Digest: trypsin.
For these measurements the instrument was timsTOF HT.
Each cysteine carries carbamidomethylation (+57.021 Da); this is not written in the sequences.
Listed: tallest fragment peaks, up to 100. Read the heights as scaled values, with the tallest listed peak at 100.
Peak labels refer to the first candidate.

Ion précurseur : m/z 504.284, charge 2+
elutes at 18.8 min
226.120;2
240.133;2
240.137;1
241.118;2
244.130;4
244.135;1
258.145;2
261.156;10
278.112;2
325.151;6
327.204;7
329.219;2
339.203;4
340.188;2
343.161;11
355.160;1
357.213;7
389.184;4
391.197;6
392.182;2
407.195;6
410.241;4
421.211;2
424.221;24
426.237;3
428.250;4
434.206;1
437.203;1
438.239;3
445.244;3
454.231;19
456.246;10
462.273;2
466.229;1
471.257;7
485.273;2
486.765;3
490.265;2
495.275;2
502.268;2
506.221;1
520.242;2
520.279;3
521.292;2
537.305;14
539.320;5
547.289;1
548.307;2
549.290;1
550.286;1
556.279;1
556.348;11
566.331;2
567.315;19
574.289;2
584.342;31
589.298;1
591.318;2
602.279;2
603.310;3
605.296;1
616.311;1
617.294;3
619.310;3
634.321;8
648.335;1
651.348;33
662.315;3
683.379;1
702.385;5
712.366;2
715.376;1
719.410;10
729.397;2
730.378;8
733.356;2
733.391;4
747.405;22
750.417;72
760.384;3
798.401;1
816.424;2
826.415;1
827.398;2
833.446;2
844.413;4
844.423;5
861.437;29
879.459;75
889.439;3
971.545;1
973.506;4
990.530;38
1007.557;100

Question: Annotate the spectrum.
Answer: 240.133 (b2-H2O), 241.118 (b2-NH3), 244.130 (y2-NH3), 258.145 (b2), 261.156 (y2), 278.112 (internal-YN), 325.151 (internal-EVN-H2O), 327.204 (internal-VNL), 329.219 (a3), 339.203 (b3-H2O), 340.188 (b3-NH3), 343.161 (internal-EVN), 357.213 (b3), 391.197 (internal-NLY), 407.195 (y3-NH3), 424.221 (y3), 454.231 (b4-NH3), 456.246 (internal-EVNL), 471.257 (b4), 490.265 (internal-VNLY), 495.275 (precursor-H2O++), 520.279 (y4-NH3), 537.305 (y4), 556.348 (a5), 566.331 (b5-H2O), 567.315 (b5-NH3), 584.342 (b5), 634.321 (y5-NH3), 651.348 (y5), 719.410 (a6), 729.397 (b6-H2O), 730.378 (b6-NH3), 733.391 (y6-NH3), 747.405 (b6), 750.417 (y6), 844.423 (b7-NH3), 879.459 (y7), 1007.557 (precursor)

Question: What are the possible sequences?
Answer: KEVNLYNK
Confidence: 99%

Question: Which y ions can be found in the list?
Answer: y2, y3, y4, y5, y6 and y7.

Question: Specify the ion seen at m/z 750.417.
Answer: m/z 750.417, ion y6, the last 6 residues (VNLYNK), charge 1+.

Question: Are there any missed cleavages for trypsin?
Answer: 1 (after K1).